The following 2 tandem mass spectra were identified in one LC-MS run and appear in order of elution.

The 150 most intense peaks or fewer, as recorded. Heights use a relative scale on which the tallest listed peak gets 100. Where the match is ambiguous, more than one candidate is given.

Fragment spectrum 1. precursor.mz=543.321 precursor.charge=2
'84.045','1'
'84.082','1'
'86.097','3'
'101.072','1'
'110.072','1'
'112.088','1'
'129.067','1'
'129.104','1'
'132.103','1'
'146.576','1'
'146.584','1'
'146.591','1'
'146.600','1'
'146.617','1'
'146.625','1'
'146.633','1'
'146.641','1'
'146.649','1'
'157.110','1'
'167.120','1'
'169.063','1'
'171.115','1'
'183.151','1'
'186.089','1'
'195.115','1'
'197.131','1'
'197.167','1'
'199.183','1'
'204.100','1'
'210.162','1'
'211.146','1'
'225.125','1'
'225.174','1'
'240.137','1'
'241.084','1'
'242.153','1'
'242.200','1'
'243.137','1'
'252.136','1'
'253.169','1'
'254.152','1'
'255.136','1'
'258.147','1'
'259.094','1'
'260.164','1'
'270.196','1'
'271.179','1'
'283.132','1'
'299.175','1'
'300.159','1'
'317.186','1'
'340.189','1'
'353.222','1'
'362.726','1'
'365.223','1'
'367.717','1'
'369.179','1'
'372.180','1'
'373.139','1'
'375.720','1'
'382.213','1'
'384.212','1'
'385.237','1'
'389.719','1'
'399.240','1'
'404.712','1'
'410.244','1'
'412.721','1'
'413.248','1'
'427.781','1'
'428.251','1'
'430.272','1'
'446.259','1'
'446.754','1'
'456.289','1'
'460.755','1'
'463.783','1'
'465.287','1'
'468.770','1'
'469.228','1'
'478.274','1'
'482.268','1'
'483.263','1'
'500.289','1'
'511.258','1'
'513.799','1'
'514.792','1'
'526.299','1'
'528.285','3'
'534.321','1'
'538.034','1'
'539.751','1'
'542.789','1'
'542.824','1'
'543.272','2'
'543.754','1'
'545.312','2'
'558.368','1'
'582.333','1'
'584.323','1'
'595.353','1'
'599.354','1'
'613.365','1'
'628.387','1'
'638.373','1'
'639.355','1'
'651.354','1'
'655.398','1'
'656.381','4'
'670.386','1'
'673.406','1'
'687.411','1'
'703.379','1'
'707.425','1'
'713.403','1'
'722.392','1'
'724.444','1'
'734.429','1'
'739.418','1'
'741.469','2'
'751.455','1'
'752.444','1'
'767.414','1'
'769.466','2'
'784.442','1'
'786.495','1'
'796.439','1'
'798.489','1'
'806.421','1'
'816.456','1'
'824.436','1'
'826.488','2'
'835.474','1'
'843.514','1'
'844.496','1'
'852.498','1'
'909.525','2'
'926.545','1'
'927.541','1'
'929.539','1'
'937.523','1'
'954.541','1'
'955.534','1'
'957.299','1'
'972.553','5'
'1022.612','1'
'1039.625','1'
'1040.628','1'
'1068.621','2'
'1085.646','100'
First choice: RLEEKIGQL (prob. 90%)
Modified residues: none
Bonds covered: 8 of 8
Source protein: Pre-mRNA-processing factor 6 (PRPF6, O94906)
Observed mass: 1084.627 Da
Stretches of unproven order: none
What each peak is: 84.05 is imm. E-H2O | 84.08 is imm. K-NH3 | 86.10 is imm. L/I | 101.07 is imm. Q | 112.09 is imm. R-NH3 | 132.10 is y1+ | 242.15 is y2-H2O+ | 242.20 is a2+ | 243.14 is y2-NH3+ | 253.17 is b2-NH3+ | 260.16 is y2+ | 270.20 is b2+ | 299.18 is y3-H2O+ | 300.16 is y3-NH3+ | 317.19 is y3+ | 382.21 is b3-NH3+ | 385.24 is b6++ | 399.24 is b3+ | 413.25 is y4-NH3+ | 430.27 is y4+ | 468.77 is b8-H2O++ | 500.29 is a4+ | 511.26 is b4-NH3+ | 528.29 is b4+ | 534.32 is parent-H2O++ | 558.37 is y5+ | 628.39 is a5+ | 638.37 is b5-H2O+ | 639.36 is b5-NH3+ | 656.38 is b5+ | 670.39 is y6-NH3+ | 687.41 is y6+ | 741.47 is a6+ | 751.46 is b6-H2O+ | 752.44 is b6-NH3+ | 769.47 is b6+ | 798.49 is a7+ | 816.46 is y7+ | 826.49 is b7+ | 929.54 is y8+ | 937.52 is b8-NH3+ | 954.54 is b8+ | 1085.65 is parent+

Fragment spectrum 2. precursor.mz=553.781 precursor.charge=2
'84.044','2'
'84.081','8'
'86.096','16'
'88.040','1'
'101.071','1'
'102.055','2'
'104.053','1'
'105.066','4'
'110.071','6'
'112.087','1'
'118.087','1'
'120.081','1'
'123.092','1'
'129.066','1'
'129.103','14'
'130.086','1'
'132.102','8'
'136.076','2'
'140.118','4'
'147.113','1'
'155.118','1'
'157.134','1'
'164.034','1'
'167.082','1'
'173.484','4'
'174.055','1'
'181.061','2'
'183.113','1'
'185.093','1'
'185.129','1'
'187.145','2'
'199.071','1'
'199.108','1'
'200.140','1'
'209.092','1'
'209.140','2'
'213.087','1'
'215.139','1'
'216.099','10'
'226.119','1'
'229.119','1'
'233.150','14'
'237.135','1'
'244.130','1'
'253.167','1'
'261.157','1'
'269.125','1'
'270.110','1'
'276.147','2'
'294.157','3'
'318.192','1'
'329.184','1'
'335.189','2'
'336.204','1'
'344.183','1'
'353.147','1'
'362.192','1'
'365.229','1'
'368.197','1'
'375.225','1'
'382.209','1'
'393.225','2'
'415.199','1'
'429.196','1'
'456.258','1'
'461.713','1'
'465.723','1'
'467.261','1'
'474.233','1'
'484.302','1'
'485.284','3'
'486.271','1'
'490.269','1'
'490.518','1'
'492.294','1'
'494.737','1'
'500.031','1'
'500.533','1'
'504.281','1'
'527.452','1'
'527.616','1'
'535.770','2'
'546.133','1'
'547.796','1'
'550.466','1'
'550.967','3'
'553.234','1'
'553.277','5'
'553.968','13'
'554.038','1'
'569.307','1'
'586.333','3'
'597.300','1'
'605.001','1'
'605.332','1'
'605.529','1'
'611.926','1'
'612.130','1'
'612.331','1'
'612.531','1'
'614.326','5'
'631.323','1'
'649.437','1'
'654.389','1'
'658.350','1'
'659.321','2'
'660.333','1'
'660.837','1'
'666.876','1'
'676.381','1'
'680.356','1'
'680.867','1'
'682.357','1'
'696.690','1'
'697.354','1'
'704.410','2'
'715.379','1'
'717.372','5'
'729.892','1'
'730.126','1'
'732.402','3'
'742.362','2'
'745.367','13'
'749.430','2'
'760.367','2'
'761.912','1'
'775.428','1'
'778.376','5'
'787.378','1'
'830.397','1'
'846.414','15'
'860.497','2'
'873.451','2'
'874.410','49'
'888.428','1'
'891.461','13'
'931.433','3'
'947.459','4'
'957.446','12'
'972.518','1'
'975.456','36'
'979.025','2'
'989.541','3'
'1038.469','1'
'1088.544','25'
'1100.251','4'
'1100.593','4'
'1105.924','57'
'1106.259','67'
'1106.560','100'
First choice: SQIREMETL (prob. 99%)
Modified residues: none
Bonds covered: 7 of 8
Source protein: G2/mitotic-specific cyclin-B2 (CCNB2, O95067)
Observed mass: 1105.547 Da
Stretches of unproven order: S1-Q2
What each peak is: 84.04 is imm. E-H2O | 86.10 is imm. L/I | 101.07 is imm. Q | 102.06 is imm. E | 104.05 is imm. M | 112.09 is imm. R-NH3 | 132.10 is y1+ | 199.07 is b2-NH3+ | 215.14 is y2-H2O+ | 216.10 is b2+ | 233.15 is y2+ | 329.18 is b3+ | 344.18 is y3-H2O+ | 362.19 is y3+ | 429.20 is b7-NH3++ | 485.28 is b4+ | 586.33 is a5+ | 597.30 is b5-NH3+ | 614.33 is b5+ | 717.37 is a6+ | 745.37 is b6+ | 760.37 is y6-H2O+ | 778.38 is y6+ | 846.41 is a7+ | 873.45 is y7-H2O+ | 874.41 is b7+ | 891.46 is y7+ | 947.46 is a8+ | 957.45 is b8-H2O+ | 975.46 is b8+

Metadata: This one is from Homo sapiens. Sample details: run type: fraction series; strain: SK-N-MC expressing HLA-A*02:01; material: cells; health: Ewing sarcoma; treatment: untreated; extract: HLA class I peptides (bb7.2 immunoprecipitation); fraction: 8. No protease step here; the peptides were measured undigested. Spectra were acquired on Orbitrap Fusion.